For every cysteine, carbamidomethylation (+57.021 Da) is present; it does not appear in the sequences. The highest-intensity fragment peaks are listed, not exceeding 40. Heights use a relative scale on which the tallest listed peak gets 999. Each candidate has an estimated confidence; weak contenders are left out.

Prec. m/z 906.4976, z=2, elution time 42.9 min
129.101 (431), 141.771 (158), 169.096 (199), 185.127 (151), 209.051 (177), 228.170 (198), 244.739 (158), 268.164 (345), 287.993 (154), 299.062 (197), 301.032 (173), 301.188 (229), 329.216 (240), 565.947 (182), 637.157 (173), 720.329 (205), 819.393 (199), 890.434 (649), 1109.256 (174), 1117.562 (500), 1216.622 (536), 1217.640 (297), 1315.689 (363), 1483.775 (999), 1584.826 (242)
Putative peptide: KVTPAVVNIAVTGGGEGSR
Chance of being right: 0.90
PTMs: none | Mass error: -5.2 ppm | Explained intensity: 66% | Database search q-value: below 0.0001 | From protein: Putative periplasmic serine endoprotease DegP-like (htrA, A0A0K2GGK4) | Residues: 51-69 | Taxon: Nitrospira moscoviensis
Matched peaks:
  169.096 internal-PA
  185.127 internal-IA
  228.170 b(2)
  268.164 internal-PAV
  329.216 b(3)
  720.329 y(8)
  819.393 y(9)
  890.434 y(10)
  1117.562 y(12)
  1216.622 y(13)
  1315.689 y(14)
  1483.775 y(16)
  1584.826 y(17)

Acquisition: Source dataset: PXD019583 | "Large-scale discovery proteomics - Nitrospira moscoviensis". Organism of origin: Nitrospira moscoviensis. Experimental condition: run type: fraction series; strain: M-1; genome: NZ_CP011801.1; material: cells; medium: NOB mineral salts medium with nitrite; setting: membrane bioreactor, steady state; extract: soluble protein fraction, high pH reversed-phase fractionated; fraction: high pH fraction 6. The sample was digested using trypsin. Measurements were performed with Q Exactive as the instrument.